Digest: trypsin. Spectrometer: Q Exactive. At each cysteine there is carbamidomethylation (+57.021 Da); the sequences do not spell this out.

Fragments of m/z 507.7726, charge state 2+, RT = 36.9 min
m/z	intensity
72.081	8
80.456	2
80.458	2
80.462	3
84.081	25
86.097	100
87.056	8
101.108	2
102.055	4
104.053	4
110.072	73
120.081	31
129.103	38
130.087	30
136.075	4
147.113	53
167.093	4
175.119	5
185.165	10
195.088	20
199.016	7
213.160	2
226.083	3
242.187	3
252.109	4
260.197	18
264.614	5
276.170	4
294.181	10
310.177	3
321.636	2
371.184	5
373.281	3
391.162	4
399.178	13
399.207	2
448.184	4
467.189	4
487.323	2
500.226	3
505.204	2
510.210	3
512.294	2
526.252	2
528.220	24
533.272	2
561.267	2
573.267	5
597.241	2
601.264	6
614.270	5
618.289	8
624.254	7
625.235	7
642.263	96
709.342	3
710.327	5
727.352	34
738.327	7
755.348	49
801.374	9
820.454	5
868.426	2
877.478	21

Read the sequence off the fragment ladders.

Neutral mass 1013.531 Da (precursor m/z 507.7726, 2+).

y ladder as read from the C-terminus, with water plus a proton (19.018) as the base:
y1 147.113: +128.095 = K
y2 260.197: +113.084 = L/I
y3 373.281: +113.084 = L/I
y4 487.323: +114.042 = N
y? 820.454: +333.131 = a gap that fits F + W, or M(+15.99) + W (order open)
y? 877.478: +57.024 = G
The last y ion falls 137.06 short of MH+, which corresponds to H

Start at 1.007 (a proton) and follow the b series from the N-terminus:
b2 195.088: +194.081 = a gap that fits G + H (order open)
b3 252.109: +57.021 = G
b4 399.178: +147.069 = F
b5 528.220: +129.042 = E
b6 642.263: +114.043 = N
b7 755.348: +113.085 = L/I
b8 868.426: +113.078 = L/I
From the final b ion to the whole peptide (MH+ minus water): 128.10 = K

The peptide in the match is HGGFENILK, at 1013.529 Da by calculation. The steps do not tell L from I, so the letters chosen there are not shown by the ladders.

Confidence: secure, 99%
Matched peaks: immonium K-NH3 (84.081), immonium L/I (86.097), immonium N (87.056), immonium K (101.108), immonium E (102.055), immonium H (110.072), immonium F (120.081), y1-H2O (129.103), y1-NH3 (130.087), y1 (147.113), a2 (167.093), b2 (195.088), y2-H2O (242.187), b3 (252.109), y2 (260.197), b5++ (264.614), b6++ (321.636), a4 (371.184), y3 (373.281), internal FEN (391.162), b4 (399.178), internal GFEN (448.184), y4 (487.323), a5 (500.226), b5-H2O (510.210), b5 (528.220), a6 (614.270), b6-H2O (624.254), b6-NH3 (625.235), b6 (642.263), a7 (727.352), b7-NH3 (738.327), b7 (755.348), y7 (820.454), b8 (868.426), y8 (877.478)